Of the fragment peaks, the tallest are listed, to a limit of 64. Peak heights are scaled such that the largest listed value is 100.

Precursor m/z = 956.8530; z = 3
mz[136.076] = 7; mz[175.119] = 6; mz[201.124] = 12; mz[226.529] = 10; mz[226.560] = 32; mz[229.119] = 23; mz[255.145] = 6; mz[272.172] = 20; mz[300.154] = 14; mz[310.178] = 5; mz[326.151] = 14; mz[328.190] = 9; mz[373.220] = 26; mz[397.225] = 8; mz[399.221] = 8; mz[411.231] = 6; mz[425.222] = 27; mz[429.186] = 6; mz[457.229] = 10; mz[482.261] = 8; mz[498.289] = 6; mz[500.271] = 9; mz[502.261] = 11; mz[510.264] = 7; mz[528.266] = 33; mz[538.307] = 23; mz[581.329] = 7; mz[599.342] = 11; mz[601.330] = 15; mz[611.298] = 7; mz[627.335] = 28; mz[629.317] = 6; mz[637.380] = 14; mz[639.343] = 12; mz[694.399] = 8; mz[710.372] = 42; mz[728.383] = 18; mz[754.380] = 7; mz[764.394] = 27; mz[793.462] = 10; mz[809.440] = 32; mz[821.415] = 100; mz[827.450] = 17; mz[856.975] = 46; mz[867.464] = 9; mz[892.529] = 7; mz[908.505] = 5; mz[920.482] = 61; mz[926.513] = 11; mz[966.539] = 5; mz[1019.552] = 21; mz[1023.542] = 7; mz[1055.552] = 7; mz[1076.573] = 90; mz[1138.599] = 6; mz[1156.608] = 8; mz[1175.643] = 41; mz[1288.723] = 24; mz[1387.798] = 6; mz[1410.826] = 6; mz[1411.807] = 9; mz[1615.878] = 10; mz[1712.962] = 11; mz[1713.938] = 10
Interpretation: EVVEAVTVVETPPMVIVGVVGYVETPR
Match probability: 0.99
Elemental formula: C130H214N30O40S; Precursor error: +0.6 ppm; Explained intensity: 81%; Bonds covered: 24 of 26; Protein: 60S ribosomal protein L3 (FOMPIDRAFT_1022664, S8FN91); Position in protein: 71-97; Precursor neutral mass: 2867.537 Da
Annotation:
136.076,Imm-Y
175.119,y1
201.124,a2
229.119,b2
255.145,y2-17
272.172,y2
300.154,internal VEA
310.178,b3-18
326.151,internal PPM
328.190,b3
373.220,y3
399.221,internal VVEA
425.222,internal PPMV
457.229,b4
500.271,a5
502.261,y4
528.266,b5
538.307,internal PPMVI
599.342,a6
601.330,y5
627.335,b6
694.399,y13^2+
710.372,b7-18
728.383,b7
764.394,y6
809.440,b8-18
821.415,y7
827.450,b8
856.975,y16^2+
908.505,b9-18
920.482,y8
926.513,b9
1019.552,y9
1055.552,b10
1076.573,y10
1138.599,b11-18
1156.608,b11
1175.643,y11
1288.723,y12
1387.798,y13
1615.878,y15

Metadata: Source species: Fomitopsis pinicola. Digested with trypsin. Data acquired on Orbitrap Exploris 480.